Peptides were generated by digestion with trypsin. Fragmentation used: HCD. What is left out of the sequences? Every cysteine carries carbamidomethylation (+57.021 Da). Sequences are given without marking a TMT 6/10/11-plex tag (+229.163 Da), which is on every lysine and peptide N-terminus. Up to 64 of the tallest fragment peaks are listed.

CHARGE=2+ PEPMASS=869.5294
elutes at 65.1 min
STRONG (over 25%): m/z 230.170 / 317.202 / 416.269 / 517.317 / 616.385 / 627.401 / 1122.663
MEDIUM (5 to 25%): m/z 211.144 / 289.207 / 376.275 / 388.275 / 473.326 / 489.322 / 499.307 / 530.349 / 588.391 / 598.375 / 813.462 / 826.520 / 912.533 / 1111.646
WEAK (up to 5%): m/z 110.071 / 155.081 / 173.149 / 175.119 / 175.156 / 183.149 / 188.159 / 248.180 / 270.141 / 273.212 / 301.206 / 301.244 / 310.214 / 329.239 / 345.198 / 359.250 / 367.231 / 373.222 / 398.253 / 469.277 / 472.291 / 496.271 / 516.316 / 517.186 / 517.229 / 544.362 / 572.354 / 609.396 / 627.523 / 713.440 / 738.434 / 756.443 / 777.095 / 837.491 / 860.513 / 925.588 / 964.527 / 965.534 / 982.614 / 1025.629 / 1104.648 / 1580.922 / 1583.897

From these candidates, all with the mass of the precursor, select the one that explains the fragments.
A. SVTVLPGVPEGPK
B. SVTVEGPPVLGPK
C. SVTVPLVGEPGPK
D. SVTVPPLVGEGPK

Candidate C: SVTVPLVGEPGPK.

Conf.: confident
Annotated peaks:
155.081: int(PG)
183.149: int(PL-CO)
211.144: int(PL)
230.170: cleaved tag
289.207: a1+
310.214: int(VPL)
317.202: b1+
359.250: y1-NH3+
367.231: int(PLVG)
376.275: y1+
388.275: a2+
416.269: b2+
473.326: y2+
489.322: a3+
499.307: b3-H2O+
517.317: b3+
530.349: y3+
588.391: a4+
598.375: b4-H2O+
616.385: b4+
627.401: y4+
713.440: b5+
738.434: y5-H2O+
756.443: y5+
813.462: y6+
826.520: b6+
912.533: y7+
925.588: b7+
982.614: b8+
1111.646: b9+
1122.663: y9+